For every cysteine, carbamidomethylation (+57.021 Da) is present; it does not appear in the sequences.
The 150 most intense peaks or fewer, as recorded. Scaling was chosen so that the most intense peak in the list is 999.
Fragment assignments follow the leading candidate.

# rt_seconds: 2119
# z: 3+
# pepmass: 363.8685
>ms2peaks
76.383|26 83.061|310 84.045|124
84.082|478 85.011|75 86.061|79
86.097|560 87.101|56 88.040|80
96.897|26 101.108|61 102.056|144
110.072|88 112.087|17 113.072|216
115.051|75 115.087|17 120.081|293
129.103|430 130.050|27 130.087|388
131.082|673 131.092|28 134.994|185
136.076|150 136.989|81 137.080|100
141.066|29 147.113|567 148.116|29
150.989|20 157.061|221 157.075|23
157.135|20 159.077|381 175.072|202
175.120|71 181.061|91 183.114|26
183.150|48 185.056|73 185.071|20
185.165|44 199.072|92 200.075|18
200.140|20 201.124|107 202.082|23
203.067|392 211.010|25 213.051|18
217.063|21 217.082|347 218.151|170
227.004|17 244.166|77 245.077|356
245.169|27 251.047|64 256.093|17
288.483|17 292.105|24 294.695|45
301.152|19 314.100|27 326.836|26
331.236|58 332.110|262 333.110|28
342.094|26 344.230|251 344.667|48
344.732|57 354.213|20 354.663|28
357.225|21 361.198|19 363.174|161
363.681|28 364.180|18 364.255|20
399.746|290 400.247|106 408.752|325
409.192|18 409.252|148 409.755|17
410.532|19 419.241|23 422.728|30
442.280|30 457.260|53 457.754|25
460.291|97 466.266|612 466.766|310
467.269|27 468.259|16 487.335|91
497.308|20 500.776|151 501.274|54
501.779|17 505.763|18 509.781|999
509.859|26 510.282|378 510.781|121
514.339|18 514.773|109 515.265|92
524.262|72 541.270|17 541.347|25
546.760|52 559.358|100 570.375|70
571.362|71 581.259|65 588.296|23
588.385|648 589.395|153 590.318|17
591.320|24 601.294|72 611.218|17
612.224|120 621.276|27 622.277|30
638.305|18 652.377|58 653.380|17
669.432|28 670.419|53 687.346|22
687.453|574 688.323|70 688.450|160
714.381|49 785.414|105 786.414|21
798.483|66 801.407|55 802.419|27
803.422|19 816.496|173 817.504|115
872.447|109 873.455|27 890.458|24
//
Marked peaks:
mz,ion
147.113,y1
218.151,y2
331.236,y3
487.335,y4
588.385,y5
294.695,y5++
687.453,y6
344.230,y6++
816.496,y7
408.752,y7++
466.266,y8++
509.781,y9++
159.077,b2
872.447,b8
129.103,y1-H2O
130.087,y1-NH3
200.140,y2-H2O
201.124,y2-NH3
570.375,y5-H2O
571.362,y5-NH3
798.483,y7-H2O
399.746,y7-H2O++
457.260,y8-H2O++
457.754,y8-NH3++
500.776,y9-H2O++
141.066,b2-H2O
256.093,b3-H2O
131.082,a2
175.072,internal SD-CO
185.056,internal SD-H2O
203.067,internal SD
217.082,internal DE-CO
245.077,internal DE
314.100,internal SDE-H2O
332.110,internal SDE
357.225,internal VTR
442.280,internal TRLA
84.045,immonium E-H2O
84.082,immonium K-NH3
86.097,immonium L/I
88.040,immonium D
101.108,immonium K
102.056,immonium E
112.087,immonium R-NH3
87.101,immonium L/I isotope
131.092,y1-NH3 isotope
148.116,y1 isotope
333.110,internal SDE isotope
344.732,y6++ isotope
400.247,y7-H2O++ isotope
409.252,y7++ isotope
409.755,y7++ 2nd isotope
466.766,y8++ isotope
467.269,y8++ 2nd isotope
501.274,y9-H2O++ isotope
501.779,y9-H2O++ 2nd isotope
510.282,y9++ isotope
510.781,y9++ 2nd isotope
688.450,y6 isotope
817.504,y7 isotope
873.455,b8 isotope
Match: ASDEVTRLAK (confidence 0.99)
Mods: none; Calculated mass: 1088.5826 Da; Share of listed intensity explained: 71%; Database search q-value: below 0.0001; Protein: Vinculin (Vcl, Q64727); Organism: Mus musculus

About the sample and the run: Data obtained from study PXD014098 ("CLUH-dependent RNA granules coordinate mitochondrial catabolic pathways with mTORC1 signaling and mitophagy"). Organism: Mus musculus. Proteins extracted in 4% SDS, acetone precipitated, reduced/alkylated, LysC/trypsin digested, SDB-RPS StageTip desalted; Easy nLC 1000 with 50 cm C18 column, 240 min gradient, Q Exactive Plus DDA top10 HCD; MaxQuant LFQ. Sample details: material: primary hepatocytes; genotype: liver-specific Cluh knockout. Proteolysis: trypsin. Fragmentation | HCD.